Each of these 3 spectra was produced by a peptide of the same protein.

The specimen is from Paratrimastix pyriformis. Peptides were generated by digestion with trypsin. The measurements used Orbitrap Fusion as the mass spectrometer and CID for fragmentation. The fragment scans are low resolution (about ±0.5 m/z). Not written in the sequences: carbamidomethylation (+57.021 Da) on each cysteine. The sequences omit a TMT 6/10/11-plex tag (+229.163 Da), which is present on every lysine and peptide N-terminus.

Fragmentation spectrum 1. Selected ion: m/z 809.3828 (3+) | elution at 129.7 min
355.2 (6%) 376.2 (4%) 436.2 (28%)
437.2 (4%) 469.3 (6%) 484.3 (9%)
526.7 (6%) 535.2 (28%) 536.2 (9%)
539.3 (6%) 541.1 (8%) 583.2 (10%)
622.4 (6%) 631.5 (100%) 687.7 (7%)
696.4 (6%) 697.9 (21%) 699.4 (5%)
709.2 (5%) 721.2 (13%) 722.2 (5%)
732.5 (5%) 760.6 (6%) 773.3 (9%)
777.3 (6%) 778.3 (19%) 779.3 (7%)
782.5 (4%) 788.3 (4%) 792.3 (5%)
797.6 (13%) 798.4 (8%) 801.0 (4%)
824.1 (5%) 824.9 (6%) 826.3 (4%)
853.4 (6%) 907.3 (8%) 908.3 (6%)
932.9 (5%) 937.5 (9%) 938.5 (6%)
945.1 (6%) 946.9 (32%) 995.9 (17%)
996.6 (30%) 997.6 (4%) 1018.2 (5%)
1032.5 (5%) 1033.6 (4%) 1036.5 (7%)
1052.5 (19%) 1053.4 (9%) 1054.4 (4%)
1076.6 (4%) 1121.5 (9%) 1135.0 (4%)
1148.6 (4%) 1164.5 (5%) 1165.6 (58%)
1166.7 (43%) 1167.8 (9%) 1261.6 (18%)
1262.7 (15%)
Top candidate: M[+15.9949]GQFDIDLPGAEEGWVCTR (99%)
Interpreted peaks:
436.2,y3
437.2,y3 isotope
535.2,y4
536.2,y4 isotope
583.2,y10++ or b8++
631.5,y11++
721.2,y5
722.2,y5 isotope
778.3,y6
779.3,y6 isotope
824.9,b13++
853.4,b14++
907.3,y7
932.9,y16++
937.5,b6
938.5,b6 isotope
946.9,b15++
995.9,b16++
1036.5,y8
1052.5,b7
1053.4,b7 isotope
1148.6,b8-NH3
1164.5,y10
1165.6,b8
1166.7,b8 isotope
1261.6,y11

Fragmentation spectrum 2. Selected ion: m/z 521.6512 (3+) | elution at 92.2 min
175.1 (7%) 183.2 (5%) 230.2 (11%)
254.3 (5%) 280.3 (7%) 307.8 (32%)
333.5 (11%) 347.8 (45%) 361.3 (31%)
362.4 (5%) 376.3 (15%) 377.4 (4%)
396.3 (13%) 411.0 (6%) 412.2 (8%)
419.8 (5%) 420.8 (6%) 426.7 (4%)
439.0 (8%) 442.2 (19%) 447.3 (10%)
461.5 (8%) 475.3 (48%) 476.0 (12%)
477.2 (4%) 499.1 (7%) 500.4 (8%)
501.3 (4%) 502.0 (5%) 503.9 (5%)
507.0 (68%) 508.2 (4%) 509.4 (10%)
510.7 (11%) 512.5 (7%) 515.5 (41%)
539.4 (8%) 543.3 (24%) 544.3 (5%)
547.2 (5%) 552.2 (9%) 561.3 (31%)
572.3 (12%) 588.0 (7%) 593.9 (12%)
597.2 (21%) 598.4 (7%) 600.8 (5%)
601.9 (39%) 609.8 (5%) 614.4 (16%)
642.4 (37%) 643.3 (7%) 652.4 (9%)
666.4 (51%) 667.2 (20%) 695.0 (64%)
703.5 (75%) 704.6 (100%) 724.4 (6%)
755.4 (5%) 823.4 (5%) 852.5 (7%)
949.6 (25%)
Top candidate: MPRPPIVTPLGR (99%)
Interpreted peaks:
175.1,y1
307.8,b3++
361.3,b1
362.4,b1 isotope
426.7,y8++
442.2,y4
461.5,b6++
475.3,y9++
510.7,b7++
543.3,y5
561.3,b8++
601.9,y11++
614.4,b3
642.4,y6
643.3,y6 isotope
666.4,b10++
695.0,b11++
755.4,y7
852.5,y8
949.6,y9

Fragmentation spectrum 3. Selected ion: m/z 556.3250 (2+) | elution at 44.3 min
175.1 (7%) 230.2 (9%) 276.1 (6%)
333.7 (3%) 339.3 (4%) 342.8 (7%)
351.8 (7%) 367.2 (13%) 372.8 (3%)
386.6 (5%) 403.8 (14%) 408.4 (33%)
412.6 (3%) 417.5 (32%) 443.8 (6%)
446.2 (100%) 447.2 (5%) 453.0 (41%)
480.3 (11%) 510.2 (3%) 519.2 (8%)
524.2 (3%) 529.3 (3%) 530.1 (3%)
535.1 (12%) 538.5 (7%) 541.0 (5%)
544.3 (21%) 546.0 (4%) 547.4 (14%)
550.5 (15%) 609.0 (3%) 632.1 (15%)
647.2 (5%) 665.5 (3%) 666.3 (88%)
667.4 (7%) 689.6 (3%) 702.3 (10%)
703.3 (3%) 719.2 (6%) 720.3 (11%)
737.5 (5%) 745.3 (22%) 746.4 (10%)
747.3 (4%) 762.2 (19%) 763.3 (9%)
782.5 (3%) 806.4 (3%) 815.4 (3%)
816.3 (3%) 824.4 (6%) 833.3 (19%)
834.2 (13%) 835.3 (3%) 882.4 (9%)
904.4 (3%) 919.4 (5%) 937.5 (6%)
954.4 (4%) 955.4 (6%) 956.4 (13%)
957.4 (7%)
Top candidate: HLADASLR (99%)
Interpreted peaks:
175.1,y1
339.3,a1
367.2,b1
446.2,y4
447.2,y4 isotope
480.3,b2
544.3,y5-NH3
547.4,prec-H2O++
632.1,y6
666.3,b4
667.4,b4 isotope
737.5,b5
745.3,y7
746.4,y7 isotope
806.4,b6-H2O
824.4,b6
919.4,b7-H2O
937.5,b7

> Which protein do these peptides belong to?
glutamate--tRNA ligase (PAPYR_6554, A0ABQ8UM84).

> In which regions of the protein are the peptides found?
HLADASLR (54-61), MPRPPIVTPLGR (199-210), MGQFDIDLPGAEEGWVCTR (228-246).

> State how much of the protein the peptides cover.
They cover 5% of the protein, 39 of its 756 residues.